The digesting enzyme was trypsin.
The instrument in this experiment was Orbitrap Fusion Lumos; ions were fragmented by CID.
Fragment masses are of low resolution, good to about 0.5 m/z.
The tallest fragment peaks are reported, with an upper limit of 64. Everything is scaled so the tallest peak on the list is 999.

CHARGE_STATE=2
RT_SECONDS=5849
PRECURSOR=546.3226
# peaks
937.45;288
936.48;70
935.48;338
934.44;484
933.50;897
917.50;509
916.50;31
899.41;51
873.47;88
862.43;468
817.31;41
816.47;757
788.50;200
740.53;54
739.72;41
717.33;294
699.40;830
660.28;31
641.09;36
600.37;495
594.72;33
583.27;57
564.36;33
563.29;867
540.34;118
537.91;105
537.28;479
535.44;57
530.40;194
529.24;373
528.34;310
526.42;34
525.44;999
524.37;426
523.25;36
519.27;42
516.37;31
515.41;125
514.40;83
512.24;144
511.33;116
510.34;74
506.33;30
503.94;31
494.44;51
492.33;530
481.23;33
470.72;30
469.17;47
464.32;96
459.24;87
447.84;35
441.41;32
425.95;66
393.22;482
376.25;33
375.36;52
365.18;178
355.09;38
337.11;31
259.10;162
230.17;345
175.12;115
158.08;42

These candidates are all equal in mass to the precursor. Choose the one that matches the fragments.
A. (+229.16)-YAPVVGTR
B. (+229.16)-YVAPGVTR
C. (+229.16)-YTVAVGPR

Choice B ((+229.16)-YVAPGVTR).

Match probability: 0.99
Matched peaks: 158.08 y1-17 | 175.12 y1 | 259.10 y2-17 | 365.18 a1 | 375.36 y3 | 393.22 b1 | 464.32 a2 | 492.33 b2 | 511.33 y5-18 | 512.24 y5-17 | 529.24 y5 | 535.44 a3 | 537.28 prec-18(2+) | 563.29 b3 | 564.36 b3 13C | 583.27 y6-17 | 600.37 y6 | 660.28 b4 | 699.40 y7 | 717.33 b5 | 788.50 a6 | 816.47 b6 | 817.31 b6 13C | 899.41 b7-18 | 917.50 b7